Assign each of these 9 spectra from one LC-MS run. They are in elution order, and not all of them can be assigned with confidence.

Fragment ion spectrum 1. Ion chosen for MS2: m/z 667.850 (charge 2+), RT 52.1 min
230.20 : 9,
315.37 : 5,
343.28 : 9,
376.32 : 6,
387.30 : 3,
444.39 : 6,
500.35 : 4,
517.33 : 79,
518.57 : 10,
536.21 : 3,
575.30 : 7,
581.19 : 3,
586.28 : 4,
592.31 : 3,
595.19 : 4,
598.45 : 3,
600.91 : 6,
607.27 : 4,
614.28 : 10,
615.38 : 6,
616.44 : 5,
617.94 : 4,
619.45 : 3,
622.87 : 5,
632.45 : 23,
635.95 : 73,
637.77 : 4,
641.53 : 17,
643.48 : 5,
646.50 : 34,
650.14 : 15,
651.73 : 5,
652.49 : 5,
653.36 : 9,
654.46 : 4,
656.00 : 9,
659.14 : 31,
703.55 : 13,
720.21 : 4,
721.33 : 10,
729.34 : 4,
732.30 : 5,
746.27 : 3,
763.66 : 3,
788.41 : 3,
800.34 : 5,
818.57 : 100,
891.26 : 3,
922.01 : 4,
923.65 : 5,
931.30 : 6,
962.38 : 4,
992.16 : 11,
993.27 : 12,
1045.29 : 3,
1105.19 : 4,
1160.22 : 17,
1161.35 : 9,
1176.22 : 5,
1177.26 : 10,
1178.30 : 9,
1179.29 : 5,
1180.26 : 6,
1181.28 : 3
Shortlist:
- [+229.1629]-LTMQN[+0.9840]LNDR (confidence 95%)
Modified residues: a TMT 6/10/11-plex tag on the N-terminus and deamidation on N5
Theoretical neutral mass: 1333.6863 Da
Matched intensity: 42%
Stretches of unproven order: L6-R9
Marked peaks:
315.37	a1
343.28	b1
387.30	y3-NH3
444.39	b2
500.35	y4-NH3
517.33	y4
575.30	b3
614.28	y5-H2O
632.45	y5
659.14	precursor-H2O++
703.55	b4
800.34	b5-H2O
818.57	b5

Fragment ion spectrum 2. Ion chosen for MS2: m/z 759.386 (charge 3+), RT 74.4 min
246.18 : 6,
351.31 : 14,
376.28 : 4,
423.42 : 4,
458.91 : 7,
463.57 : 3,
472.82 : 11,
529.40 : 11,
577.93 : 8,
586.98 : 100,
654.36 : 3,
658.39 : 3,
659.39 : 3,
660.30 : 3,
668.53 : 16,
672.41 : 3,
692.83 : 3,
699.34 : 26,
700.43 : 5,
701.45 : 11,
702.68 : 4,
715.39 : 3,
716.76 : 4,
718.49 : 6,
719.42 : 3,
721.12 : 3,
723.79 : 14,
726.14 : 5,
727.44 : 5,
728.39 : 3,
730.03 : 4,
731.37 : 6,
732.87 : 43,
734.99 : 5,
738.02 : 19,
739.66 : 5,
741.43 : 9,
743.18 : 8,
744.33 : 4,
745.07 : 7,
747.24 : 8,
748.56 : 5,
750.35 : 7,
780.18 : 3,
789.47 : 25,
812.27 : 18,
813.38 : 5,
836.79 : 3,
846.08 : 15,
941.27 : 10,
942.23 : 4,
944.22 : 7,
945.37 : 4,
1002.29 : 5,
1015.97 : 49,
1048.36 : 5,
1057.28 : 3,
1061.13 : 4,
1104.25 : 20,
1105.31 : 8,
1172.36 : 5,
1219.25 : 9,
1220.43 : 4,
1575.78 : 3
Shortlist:
- [+229.1629]-RAEDGSVIDYELIDQD[-18.0106]AR (confidence 45%)
- [+229.1629]-RAEDGSVIDYELID[-18.0106]QDAR (confidence 40%)
These differ only in where the modification sits.
Marked peaks, assuming the first:
246.18	y2
351.31	b4++
472.82	b7++
529.40	b8++
586.98	b9++
668.53	b10++
699.34	y6
700.43	y6 iso1
723.79	b11-H2O++
732.87	b11++
789.47	b12++
812.27	y7
813.38	y7 iso1
846.08	b13++ or y15++
941.27	y8
942.23	y8 iso1
944.22	b7
945.37	b7 iso1
1015.97	b16++
1057.28	b8
1104.25	y9
1105.31	y9 iso1
1172.36	b9
1219.25	y10
1220.43	y10 iso1
1575.78	y14

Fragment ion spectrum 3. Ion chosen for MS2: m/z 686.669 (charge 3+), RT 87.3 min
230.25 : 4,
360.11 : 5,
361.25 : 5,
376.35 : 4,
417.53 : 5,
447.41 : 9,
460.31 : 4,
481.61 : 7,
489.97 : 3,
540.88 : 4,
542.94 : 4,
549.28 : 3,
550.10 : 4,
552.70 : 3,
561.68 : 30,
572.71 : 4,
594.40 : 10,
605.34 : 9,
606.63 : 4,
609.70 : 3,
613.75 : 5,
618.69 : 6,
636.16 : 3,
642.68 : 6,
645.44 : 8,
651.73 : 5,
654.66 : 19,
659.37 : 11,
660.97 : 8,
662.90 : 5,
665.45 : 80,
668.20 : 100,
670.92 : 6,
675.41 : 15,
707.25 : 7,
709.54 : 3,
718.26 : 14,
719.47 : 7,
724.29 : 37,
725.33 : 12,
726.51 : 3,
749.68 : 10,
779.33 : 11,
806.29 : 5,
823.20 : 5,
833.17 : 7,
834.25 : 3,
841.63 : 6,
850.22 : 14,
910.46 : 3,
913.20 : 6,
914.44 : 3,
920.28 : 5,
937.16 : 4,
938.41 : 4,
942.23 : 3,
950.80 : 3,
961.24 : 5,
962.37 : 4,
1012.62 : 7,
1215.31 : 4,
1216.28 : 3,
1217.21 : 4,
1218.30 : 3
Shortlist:
- [+229.1629]-N[+0.9840]FILDQC[+57.0215]NVYNSGQR (confidence 95%)
Modified residues: a TMT 6/10/11-plex tag on the N-terminus, deamidation on N1 and carbamidomethylation on C7
Theoretical neutral mass: 2056.9839 Da
Matched intensity: 42%
Stretches of unproven order: N1-I3, D5-Q6, N8-V9, G13-R15
Marked peaks:
360.11	y3
447.41	y4
549.28	y9++
561.68	b7++
605.34	b3
668.20	b9++
670.92	y11++
707.25	y6-NH3
718.26	b4 or y12-H2O++
724.29	y6
725.33	y6 iso1
749.68	b10++
850.22	b12++

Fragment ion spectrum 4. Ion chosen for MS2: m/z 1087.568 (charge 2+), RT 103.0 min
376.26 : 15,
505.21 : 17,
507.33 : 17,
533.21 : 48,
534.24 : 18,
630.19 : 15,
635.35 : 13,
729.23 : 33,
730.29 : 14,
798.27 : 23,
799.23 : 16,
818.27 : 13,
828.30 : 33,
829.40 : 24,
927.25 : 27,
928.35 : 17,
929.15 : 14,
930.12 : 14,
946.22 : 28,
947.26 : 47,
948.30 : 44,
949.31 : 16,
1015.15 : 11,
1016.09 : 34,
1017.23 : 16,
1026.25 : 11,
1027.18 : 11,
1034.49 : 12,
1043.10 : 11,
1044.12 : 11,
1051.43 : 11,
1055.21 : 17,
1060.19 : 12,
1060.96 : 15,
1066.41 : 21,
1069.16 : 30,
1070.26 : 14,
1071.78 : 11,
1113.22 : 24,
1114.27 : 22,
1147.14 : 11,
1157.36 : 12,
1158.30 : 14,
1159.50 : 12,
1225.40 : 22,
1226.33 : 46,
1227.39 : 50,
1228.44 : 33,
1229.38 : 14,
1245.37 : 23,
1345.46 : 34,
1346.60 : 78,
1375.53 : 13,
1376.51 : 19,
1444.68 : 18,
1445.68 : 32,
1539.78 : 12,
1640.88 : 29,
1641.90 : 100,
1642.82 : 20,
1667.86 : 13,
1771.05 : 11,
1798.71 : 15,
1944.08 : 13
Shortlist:
- [+229.1629]-SSEPVVTMSVEYQMK[+229.1629] as its M+1 isotope (confidence 50%)
- [+229.1629]-SSEPVVTMSVEYQ[+0.9840]MK[+229.1629] (confidence 45%)
The 1 Da shift has two readings: isotope or deamidation.
Marked peaks, assuming the first:
376.26	y1
505.21	a3
507.33	y2
533.21	b3
534.24	b3 iso1
630.19	b4
635.35	y3
729.23	b5
730.29	b5 iso1
798.27	y4
828.30	b6
927.25	y5
928.35	y5 iso1
1026.25	y6
1060.19	b8
1113.22	y7
1345.46	y9
1375.53	b11
1444.68	y10
1640.88	y12

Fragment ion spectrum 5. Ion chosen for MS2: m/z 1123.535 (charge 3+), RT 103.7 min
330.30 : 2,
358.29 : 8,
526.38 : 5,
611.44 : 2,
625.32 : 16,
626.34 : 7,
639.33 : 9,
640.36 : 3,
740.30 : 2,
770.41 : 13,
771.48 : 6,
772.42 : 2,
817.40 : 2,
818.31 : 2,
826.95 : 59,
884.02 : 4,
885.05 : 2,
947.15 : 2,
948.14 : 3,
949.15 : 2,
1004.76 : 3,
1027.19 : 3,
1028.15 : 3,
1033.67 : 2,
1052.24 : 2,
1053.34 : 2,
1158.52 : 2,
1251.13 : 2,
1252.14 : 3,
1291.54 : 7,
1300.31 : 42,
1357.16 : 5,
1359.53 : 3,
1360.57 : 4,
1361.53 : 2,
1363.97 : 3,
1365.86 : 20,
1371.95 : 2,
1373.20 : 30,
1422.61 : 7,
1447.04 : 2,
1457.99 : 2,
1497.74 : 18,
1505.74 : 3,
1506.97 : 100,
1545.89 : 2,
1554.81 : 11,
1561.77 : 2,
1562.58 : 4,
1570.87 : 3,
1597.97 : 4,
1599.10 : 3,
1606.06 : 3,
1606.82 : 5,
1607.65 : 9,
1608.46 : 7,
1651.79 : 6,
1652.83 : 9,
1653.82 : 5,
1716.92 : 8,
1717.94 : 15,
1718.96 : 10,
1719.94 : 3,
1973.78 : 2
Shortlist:
- [+229.1629]-QPAIMPGQ[+0.9840]SYGLEDGSC[+57.0215]SYK[+229.1629]DFSESR (confidence 50%)
- [+229.1629]-QPAIMPGQSYGLEDGSC[+57.0215]SYK[+229.1629]DFSESR as its M+1 isotope (confidence 40%)
The 1 Da shift has two readings: isotope or deamidation.
Marked peaks, assuming the first:
330.30	a1
358.29	b1
526.38	b3
611.44	a4
625.32	y5
626.34	y5 iso1
639.33	b4
640.36	b4 iso1
740.30	y6
770.41	b5
771.48	b5 iso1
884.02	y13++
1033.67	y16++
1158.52	y18++
1300.31	y21++
1360.57	b11
1361.53	b11 iso1
1365.86	y22++
1597.97	b25++
1651.79	y12
1717.94	b14
1718.96	b14 iso1

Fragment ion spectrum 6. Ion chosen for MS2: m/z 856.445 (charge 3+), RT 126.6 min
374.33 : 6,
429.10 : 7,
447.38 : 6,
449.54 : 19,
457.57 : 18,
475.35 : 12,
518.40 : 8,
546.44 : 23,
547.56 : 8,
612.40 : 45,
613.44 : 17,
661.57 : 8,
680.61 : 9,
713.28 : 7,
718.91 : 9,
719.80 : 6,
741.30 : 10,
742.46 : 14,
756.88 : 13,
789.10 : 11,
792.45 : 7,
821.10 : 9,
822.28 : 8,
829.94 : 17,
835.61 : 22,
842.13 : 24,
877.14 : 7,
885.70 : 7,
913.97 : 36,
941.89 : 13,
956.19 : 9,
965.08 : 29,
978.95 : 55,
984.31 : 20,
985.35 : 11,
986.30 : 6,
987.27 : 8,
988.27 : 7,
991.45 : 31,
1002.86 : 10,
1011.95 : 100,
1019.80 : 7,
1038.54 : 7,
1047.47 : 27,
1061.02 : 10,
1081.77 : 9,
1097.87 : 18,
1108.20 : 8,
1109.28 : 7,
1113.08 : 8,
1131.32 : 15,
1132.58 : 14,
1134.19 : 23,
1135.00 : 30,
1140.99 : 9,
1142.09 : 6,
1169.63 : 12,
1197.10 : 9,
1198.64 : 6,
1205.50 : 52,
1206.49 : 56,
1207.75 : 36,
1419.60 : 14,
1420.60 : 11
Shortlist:
- [+229.1629]-GSTAPVGGGAFPTIVEREPWD[-18.0106]GR (confidence 80%)
Marked peaks:
374.33	b2
449.54	y7++
475.35	b3
518.40	a4
546.44	b4
547.56	b4 iso1
612.40	y5
613.44	y5 iso1
661.57	y11-H2O++
718.91	y12++
741.30	y6
742.46	b6
792.45	y13++
978.95	b18++
1011.95	y19++
1047.47	y20++
1097.87	y21++
1140.99	y22++
1197.10	b22++

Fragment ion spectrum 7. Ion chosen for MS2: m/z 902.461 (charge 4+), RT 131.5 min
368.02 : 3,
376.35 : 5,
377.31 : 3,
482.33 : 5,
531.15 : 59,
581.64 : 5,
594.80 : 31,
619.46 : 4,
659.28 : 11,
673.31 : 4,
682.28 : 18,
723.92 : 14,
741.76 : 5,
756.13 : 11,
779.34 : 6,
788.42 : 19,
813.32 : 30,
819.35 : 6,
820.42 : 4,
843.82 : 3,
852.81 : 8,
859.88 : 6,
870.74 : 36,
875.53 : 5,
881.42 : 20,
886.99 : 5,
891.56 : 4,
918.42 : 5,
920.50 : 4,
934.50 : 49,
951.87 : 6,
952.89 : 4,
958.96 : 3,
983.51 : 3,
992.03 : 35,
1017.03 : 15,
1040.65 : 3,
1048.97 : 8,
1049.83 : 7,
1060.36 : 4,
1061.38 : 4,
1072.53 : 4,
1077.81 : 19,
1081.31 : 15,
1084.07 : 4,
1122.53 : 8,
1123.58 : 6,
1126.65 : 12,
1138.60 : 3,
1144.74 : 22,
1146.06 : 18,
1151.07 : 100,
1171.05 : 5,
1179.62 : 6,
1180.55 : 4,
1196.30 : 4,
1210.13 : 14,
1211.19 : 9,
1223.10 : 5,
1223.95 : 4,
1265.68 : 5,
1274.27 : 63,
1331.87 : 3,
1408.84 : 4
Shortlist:
- [+229.1629]-FK[+229.1629]GPGDTSN[+0.9840]FDDYEEEEIRVSINEK[+229.1629] (confidence 40%)
- [+229.1629]-FK[+229.1629]GPGDTSNFDDYEEEEIRVSINEK[+229.1629] as its M+1 isotope (confidence 10%)
- [+229.1629]-FK[+229.1629]GPGDTSNFDDYEEEEIRVSIN[+0.9840]EK[+229.1629] (confidence 5%)
Marked peaks, assuming the first:
376.35	y1
531.15	b6++
594.80	y8++
619.46	y3
659.28	y9++
682.28	b9++
756.13	b10++
788.42	y11++
813.32	b11++
819.35	y5
820.42	y5 iso1
870.74	b12++
918.42	y6
1017.03	b14++
1048.97	y15++
1077.81	y24+++ or b24+++
1081.31	b15++
1122.53	y16++
1144.74	b7-NH3
1146.06	b16++
1274.27	y19++
1331.87	y20++
1408.84	y22++

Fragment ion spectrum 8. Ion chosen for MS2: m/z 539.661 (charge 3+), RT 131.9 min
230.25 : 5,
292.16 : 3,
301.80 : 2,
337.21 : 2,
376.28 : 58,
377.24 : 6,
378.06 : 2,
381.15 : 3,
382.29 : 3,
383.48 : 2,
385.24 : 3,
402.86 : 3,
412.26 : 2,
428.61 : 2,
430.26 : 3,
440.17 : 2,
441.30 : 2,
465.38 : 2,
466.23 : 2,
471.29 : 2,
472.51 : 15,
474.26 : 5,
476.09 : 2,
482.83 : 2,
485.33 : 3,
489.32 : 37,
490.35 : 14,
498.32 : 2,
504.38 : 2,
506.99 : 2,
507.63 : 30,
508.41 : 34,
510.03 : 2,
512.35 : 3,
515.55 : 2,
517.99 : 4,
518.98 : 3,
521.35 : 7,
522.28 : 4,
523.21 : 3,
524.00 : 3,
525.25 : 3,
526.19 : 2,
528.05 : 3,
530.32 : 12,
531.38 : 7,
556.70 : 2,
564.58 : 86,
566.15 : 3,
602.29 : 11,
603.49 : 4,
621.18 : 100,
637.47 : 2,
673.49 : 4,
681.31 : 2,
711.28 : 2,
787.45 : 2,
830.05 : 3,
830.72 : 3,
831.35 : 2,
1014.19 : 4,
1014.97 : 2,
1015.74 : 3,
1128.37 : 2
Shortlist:
- [+229.1629]-Q[+0.9840]TAEVALANLK[+229.1629] (confidence 20%)
- [+229.1629]-VVPEMTEILK[+229.1629] (confidence 5%)
More than one sequence is compatible with the scan.
Marked peaks, assuming the first:
376.28	y1
377.24	y1 iso1
472.51	b7++
489.32	y2
490.35	y2 iso1
507.63	b8++
564.58	b9++
621.18	b10++

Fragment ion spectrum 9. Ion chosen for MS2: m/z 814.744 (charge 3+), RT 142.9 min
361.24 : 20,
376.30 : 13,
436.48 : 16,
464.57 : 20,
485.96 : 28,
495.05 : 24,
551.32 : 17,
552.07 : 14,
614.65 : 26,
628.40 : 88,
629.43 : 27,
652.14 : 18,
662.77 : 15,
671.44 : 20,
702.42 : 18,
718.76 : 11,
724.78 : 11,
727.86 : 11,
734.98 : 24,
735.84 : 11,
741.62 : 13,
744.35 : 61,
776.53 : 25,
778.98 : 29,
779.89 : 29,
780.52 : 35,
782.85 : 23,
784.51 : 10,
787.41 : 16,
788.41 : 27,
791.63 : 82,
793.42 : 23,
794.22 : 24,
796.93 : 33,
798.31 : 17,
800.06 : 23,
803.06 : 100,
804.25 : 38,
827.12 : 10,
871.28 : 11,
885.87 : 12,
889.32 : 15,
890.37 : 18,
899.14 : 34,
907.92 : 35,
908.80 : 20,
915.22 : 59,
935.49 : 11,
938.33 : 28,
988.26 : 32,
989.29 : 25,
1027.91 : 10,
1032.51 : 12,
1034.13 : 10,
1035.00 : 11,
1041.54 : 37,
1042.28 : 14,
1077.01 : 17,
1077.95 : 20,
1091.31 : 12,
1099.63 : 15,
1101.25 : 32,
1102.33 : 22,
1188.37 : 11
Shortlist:
- [+229.1629]-D[-18.0106]LYANTVLSGGTTM[+15.9949]YPGIADR (confidence 35%)
Marked peaks:
361.24	y3
628.40	y6
629.43	y6 iso1
652.14	b11++
671.44	y13++
702.42	b12++
727.86	y14++
788.41	b5
791.63	y7
889.32	b6
899.14	b15-H2O++
907.92	b15++
938.33	y8
988.26	b7
989.29	b7 iso1
1041.54	b18++
1077.01	b19++

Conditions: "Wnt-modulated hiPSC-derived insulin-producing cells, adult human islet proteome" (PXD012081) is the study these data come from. Sample species: Homo sapiens. Conditions of this sample: run type: fraction series; material: hiPSC-derived pancreatic endocrine cells and adult pancreatic islets (mixed in TMT pool); extract: basic pH reversed-phase peptide fraction. The sample was digested using trypsin. Spectra from Orbitrap Fusion, fragmentation method CID. Fragment masses are of low resolution, good to about 0.5 m/z.